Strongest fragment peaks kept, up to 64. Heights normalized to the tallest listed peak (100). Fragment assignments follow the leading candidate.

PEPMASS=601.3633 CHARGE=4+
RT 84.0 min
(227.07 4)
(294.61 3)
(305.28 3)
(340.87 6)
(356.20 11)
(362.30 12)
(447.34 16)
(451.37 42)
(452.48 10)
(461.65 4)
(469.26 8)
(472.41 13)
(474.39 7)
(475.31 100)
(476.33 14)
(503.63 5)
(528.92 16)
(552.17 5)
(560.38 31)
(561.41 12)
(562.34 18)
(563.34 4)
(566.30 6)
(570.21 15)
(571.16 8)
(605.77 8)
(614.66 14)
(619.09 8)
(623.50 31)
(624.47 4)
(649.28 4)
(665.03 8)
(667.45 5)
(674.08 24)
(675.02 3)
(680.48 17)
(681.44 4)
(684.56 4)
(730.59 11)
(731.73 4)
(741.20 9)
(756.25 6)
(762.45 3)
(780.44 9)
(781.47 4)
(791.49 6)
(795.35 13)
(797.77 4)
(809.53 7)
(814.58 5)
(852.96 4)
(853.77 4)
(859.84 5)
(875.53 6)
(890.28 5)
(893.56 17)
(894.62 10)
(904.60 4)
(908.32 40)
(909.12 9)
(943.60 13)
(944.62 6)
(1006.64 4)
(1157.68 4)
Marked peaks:
  451.37 y1 +K[+304.2054]
  680.48 y3 +TQ
  340.87 y3²⁺
  809.53 y4 +E
  623.50 y8²⁺
  674.08 y9²⁺ +T
  730.59 y10²⁺ +L
  795.35 y11²⁺ +E
  908.32 y13²⁺ +PE
  362.30 b1 +[+304.2054]-G
  475.31 b2 +L
  814.58 b5 +LPE
  943.60 b6 +E
  472.41 b6²⁺
  528.92 b7²⁺ +L
  1157.68 b8 +T
  684.56 b10²⁺ +PL
  741.20 b11²⁺ +I
  797.77 b12²⁺ +L
  562.34 y2-NH3
  791.49 y4-H2O
  904.60 y5-H2O
  614.66 y8-H2O²⁺
  665.03 y9-H2O²⁺
  667.45 b4-H2O
  619.09 b9-H2O²⁺
  447.34 a2
  560.38 a3
  452.48 y1 13C
  476.33 b2 13C
  563.34 y2-NH3 13C
  681.44 y3 13C
  944.62 b6 13C
Match: [+304.2054]-GLLPEELTPLILETQK[+304.2054]
Confidence: 0.99
Modified residues: an iTRAQ 8-plex tag on the N-terminus and an iTRAQ 8-plex tag on K16
Calculated monoisotopic mass: 2401.4293 Da
Error: -2.2 ppm
Cleavages seen: 12 of 15
Source protein: Electron transfer flavoprotein subunit alpha, mitochondrial (Etfa, P13803)
Location: 86-101
Precursor neutral mass: 2401.424 Da
Order not fixed by the main ion series: P4-E5, P9-L10, T14-Q15

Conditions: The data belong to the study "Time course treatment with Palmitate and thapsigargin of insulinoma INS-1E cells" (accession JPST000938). Material from Rattus rattus was analysed. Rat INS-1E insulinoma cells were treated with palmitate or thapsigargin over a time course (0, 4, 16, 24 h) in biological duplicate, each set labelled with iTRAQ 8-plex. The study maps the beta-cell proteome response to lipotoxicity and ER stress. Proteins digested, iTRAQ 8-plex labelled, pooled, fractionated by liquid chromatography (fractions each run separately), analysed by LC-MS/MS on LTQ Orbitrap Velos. Sample conditions: material: INS-1E insulinoma cells; strain: INS-1E. Protein digestion was performed with trypsin. MS/MS on LTQ Orbitrap Velos, fragmentation by CID. Expect fragment mass errors of up to 0.5 m/z.